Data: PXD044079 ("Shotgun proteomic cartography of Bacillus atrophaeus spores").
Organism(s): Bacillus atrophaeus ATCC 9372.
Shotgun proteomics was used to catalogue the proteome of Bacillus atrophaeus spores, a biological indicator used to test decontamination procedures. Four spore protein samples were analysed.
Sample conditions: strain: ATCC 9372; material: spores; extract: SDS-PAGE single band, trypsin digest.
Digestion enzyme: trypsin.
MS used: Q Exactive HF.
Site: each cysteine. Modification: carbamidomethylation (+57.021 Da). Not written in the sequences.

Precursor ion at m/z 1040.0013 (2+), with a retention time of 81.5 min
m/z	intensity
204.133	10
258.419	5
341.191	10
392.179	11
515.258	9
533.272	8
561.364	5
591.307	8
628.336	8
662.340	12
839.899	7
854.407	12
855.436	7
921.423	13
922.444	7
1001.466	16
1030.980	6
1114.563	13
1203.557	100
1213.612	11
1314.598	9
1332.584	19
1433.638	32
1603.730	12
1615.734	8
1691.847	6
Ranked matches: {"ALGSFGLTEPNAGSDAGGTQTK": "high"}
Mods: none
Theoretical neutral mass: 2077.9916 Da
Precursor error: -1.7 ppm
Intensity explained: 65%
Precursor neutral mass: 2077.988 Da
Residues whose order the peaks leave open: A1-F5, P10-A12, G13-D15, G17-K22
Fragment assignments:
m/z 591.31: y6+
m/z 662.34: y7+
m/z 921.42: y10+
m/z 1203.56: y13+
m/z 1332.58: y14+
m/z 1433.64: y15+
m/z 1603.73: y17+
m/z 533.27: b6+
m/z 1314.60: y14-H2O+
m/z 515.26: b6-H2O+
m/z 628.34: b7-H2O+
m/z 1030.98: parent-H2O++
Apparently also in the isolation window: LYDATDGEVLFNGENVHGK, 2+, precursor 1039.50. Ions: y2+ 204.13, y3+ 341.19, b3+ 392.18, y8+ 854.41, y9+ 1001.47, y10+ 1114.56